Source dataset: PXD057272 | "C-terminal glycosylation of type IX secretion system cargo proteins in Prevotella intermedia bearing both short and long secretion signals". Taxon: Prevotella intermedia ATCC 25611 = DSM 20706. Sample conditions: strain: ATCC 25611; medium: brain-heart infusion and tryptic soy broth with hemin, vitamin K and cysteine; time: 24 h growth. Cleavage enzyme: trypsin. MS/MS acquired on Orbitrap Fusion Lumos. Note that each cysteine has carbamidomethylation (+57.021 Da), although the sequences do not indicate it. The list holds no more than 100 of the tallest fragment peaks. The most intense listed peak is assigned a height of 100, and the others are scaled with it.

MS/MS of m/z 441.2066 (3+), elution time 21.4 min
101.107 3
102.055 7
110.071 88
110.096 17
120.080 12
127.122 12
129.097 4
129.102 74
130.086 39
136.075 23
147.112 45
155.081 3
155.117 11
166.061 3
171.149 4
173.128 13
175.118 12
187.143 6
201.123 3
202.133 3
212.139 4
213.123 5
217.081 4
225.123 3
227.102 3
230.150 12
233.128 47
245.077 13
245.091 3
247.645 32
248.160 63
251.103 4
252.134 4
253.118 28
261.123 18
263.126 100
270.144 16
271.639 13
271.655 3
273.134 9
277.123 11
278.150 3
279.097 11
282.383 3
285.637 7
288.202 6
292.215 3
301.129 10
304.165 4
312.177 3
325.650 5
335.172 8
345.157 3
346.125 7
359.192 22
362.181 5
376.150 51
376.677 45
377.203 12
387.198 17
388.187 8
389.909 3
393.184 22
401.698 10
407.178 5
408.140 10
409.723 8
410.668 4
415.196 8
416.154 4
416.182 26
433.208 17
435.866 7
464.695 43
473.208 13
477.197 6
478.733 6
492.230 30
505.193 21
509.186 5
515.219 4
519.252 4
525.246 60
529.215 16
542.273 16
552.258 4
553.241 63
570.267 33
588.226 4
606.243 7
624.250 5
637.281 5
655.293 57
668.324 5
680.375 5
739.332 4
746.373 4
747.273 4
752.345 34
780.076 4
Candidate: [Delta:H(2)C(2)]-KDYHPYDETK (0.90)
PTMs: an acetaldehyde adduct on the N-terminus | Matched intensity: 70% | Bonds covered: 9 of 9 | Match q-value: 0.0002 | Protein's organism: Prevotella intermedia | Order not shown by the fragments: none
Annotation:
101.107: imm. K
102.055: imm. E
110.071: imm. H
127.122: a1
129.102: y1-H2O
130.086: y1-NH3
136.075: imm. Y
147.112: y1
155.117: b1
217.081: int(DE-CO)
230.150: y2-H2O
233.128: int(PY-CO)
245.077: int(DE)
248.160: y2
251.103: int(DY-CO)
252.134: b2-H2O
253.118: b2-NH3
261.123: int(PY)
270.144: b2
273.134: int(YH-CO)
277.123: b4-NH3 2+
279.097: int(DY)
285.637: b4 2+
301.129: int(YH)
325.650: b5-NH3 2+
346.125: int(DET)
359.192: y3-H2O
376.150: int(PYD)
376.677: y6 2+
377.203: y3
407.178: b6-NH3 2+
408.140: int(YDE)
415.196: b3-H2O
416.154: int(DYH)
416.182: b3-NH3
433.208: b3
464.695: b7-NH3 2+
473.208: b7 2+
492.230: y4
505.193: int(PYDE)
509.186: int(YDET)
529.215: b8-NH3 2+
542.273: a4
552.258: b4-H2O
553.241: b4-NH3
570.267: b4
606.243: int(PYDET)
637.281: y5-H2O
655.293: y5
752.345: y6